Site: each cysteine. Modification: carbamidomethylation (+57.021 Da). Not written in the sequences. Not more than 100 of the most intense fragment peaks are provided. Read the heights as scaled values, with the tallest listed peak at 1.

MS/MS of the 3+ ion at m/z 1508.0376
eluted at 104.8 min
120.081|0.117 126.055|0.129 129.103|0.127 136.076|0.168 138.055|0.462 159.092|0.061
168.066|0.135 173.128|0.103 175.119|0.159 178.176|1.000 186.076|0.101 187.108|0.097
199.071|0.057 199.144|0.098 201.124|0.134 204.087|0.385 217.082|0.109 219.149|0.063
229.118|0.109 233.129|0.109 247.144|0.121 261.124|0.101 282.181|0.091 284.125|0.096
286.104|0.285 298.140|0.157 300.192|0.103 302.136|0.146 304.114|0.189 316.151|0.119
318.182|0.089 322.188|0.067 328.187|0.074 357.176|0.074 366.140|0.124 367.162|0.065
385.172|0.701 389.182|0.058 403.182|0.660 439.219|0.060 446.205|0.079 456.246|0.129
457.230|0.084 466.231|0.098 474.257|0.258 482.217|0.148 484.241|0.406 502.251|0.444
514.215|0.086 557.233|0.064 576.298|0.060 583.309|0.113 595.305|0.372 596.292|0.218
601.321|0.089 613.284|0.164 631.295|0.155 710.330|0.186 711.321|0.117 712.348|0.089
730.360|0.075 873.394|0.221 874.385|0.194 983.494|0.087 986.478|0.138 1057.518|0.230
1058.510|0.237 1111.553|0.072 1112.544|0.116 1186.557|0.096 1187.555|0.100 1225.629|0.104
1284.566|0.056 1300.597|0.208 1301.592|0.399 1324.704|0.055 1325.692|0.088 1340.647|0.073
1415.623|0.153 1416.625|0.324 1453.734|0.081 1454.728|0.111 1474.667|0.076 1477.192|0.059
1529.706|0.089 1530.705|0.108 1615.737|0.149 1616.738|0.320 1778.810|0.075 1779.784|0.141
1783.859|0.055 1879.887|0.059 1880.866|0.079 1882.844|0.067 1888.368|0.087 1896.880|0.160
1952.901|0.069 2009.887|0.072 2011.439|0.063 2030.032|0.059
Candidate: VSDTVVEPYNATLSVHQ(deam)LVENTDETYSIDN(deam)EALYDICFR
Confidence: 0.35
Close rivals: VSDTVVEPYNATLSVHQLVEN(deam)TDETYSIDN(deam)EALYDICFR [0.25]; VSDTVVEPYN(deam)ATLSVHQLVENTDETYSIDN(deam)EALYDICFR [0.20]
The site of the modification is ambiguous.
Neutral mass: 4521.091 Da
Peak labels, assuming the first: 120.081 imm(F), 136.076 imm(Y), 173.128 internal-TV-CO, 175.119 y1, 187.108 b2, 199.071 internal-DT-H2O, 199.144 internal-VV, 201.124 internal-TV, 217.082 internal-DT, 229.118 internal-VE, 233.129 internal-PY-CO, 261.124 internal-PY, 282.181 internal-TVV-H2O, 284.125 b3-H2O, 286.104 internal-SDT-H2O, 298.140 internal-DTV-H2O, 300.192 internal-TVV, 302.136 b3, 304.114 internal-SDT, 316.151 internal-DTV, 322.188 y2, 328.187 internal-VVE, 385.172 b4-H2O, 403.182 b4, 446.205 internal-PYNA, 456.246 internal-LVEN, 474.257 a5, 482.217 y3, 484.241 b5-H2O, 502.251 b5, 583.309 b6-H2O, 595.305 y4, 601.321 b6, 710.330 y5, 712.348 b7-H2O, 730.360 b7, 873.394 y6, 986.478 y7, 1057.518 y8, 1186.557 y9, 1187.555 y9 iso1, 1284.566 y21++, 1301.592 y10, 1416.625 y11, 1529.706 y12, 1530.705 y12 iso1, 1616.738 y13, 1779.784 y14, 1880.866 y15, 1888.368 y32-NH3++, 1896.880 y32++, 1952.901 y33-NH3++, 2009.887 y16

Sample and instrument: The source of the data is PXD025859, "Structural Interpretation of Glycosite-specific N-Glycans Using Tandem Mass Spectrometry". The sample: organism: Mus musculus; material: brain; treatment: sialidase. Protease for the digest: trypsin. Spectra were recorded on Orbitrap Fusion Lumos using HCD fragmentation.